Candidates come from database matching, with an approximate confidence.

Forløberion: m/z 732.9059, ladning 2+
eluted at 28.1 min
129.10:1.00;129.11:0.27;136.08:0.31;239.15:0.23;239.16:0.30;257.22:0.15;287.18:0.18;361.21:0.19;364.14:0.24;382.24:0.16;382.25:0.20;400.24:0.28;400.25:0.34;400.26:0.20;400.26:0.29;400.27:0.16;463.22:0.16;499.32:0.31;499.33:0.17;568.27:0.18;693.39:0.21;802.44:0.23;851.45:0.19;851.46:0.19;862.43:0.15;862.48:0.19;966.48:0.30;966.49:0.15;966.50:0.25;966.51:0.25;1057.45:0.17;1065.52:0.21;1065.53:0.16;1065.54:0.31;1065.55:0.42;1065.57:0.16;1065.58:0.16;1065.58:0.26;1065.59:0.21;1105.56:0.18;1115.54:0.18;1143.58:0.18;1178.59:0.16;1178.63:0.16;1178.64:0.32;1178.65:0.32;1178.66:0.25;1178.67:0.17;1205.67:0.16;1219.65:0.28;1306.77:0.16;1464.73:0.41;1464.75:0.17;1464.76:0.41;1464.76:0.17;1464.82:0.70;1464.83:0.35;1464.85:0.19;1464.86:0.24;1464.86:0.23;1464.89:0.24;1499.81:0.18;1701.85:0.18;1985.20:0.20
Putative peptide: SAKLVDTFLEDVK
Est. probability: 0.99
Runners-up: nothing close
Chemical formula: C66H109N15O22 | Calculated monoisotopic mass: 1463.7872 Da | Precursor mass error: +6.9 ppm | Intensity explained: 25% | Backbone bonds with an ion: 8 of 12 | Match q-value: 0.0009 | From protein: Alpha-1-antiproteinase (SERPINA1, P34955) | Location: 145-157 | Protein's organism: Bos taurus | Residues whose order the peaks leave open: S1-A2, T7-F8, L9-E10, V12-K13
Ions assigned:
| m/z | ion |
|---|---|
| 129.10 | y1-H2O |
| 287.18 | b3 |
| 361.21 | y3 |
| 382.25 | b4-H2O |
| 400.25 | b4 |
| 499.32 | b5 |
| 851.45 | y7 |
| 862.48 | b8 |
| 966.48 | y8 |
| 1065.55 | y9 |
| 1178.63 | y10 |
| 1219.65 | b11 |
| 1306.77 | y11 |

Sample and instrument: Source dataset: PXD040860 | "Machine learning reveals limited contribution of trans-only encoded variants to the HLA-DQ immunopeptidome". The sample under study is from Homo sapiens. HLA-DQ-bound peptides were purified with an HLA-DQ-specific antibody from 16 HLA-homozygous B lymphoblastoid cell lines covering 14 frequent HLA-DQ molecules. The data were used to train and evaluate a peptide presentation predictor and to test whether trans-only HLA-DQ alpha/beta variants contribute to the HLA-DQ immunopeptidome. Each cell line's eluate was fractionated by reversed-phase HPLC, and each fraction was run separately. Recorded for this sample: run type: fraction series; strain: IHW09063; material: HLA-homozygous B lymphoblastoid cells; medium: RPMI with 15% fetal bovine serum and sodium pyruvate; extract: HLA-DQ-bound peptides (SPVL3 antibody affinity eluate); fraction: RP-HPLC fraction 23. Undigested sample; no protease applied. MS used: TripleTOF 5600.